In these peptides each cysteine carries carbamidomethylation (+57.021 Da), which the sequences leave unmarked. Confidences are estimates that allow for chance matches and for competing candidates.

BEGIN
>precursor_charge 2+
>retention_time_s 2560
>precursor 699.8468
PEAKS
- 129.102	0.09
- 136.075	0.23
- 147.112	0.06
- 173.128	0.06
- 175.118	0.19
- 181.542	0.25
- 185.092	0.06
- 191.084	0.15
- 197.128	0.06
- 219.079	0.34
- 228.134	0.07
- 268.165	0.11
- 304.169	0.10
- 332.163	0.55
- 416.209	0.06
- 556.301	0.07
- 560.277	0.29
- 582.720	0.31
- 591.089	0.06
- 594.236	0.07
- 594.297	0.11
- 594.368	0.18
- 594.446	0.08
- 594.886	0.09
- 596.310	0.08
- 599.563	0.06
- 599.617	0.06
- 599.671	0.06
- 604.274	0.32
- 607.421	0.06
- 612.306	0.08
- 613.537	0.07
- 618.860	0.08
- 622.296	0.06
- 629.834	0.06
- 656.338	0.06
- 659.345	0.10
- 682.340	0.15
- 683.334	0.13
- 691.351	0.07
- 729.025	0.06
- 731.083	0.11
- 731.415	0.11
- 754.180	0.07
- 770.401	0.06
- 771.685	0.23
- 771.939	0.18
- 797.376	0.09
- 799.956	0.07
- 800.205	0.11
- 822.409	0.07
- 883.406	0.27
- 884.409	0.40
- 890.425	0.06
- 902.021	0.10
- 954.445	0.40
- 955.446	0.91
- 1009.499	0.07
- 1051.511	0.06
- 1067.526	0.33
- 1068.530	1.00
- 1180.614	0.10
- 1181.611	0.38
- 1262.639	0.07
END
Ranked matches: {"M(+15.99)ALLASNSCFIR": "99%"}
Mods: oxidation on M1 | Elemental formula: C59H99N17O18S2 | Calculated mass: 1397.6795 Da | Bonds covered: 5 of 11 | Protein's organism: Homo sapiens | Measured neutral mass: 1397.679 Da | Order taken from the database: M1-A2, S6-I11
Fragment ions:
175.118  y1
883.406  y7
954.445  y8
1067.526  y9
1180.614  y10
219.079  b2
332.163  b3
268.165  b3-CH4SO
191.084  a2
304.169  a3

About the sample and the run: The biological source of the sample is Homo sapiens. Recorded for this sample: strain: JVM2; material: nuclear protein extract; genotype: BioID2 only (control); treatment: doxycycline 0.1 ug/mL and biotin 50 uM; time: 24 h; extract: streptavidin pull-down of biotinylated proteins. The sample was digested using trypsin. Spectra were acquired by HCD fragmentation; the instrument was Orbitrap Fusion Lumos.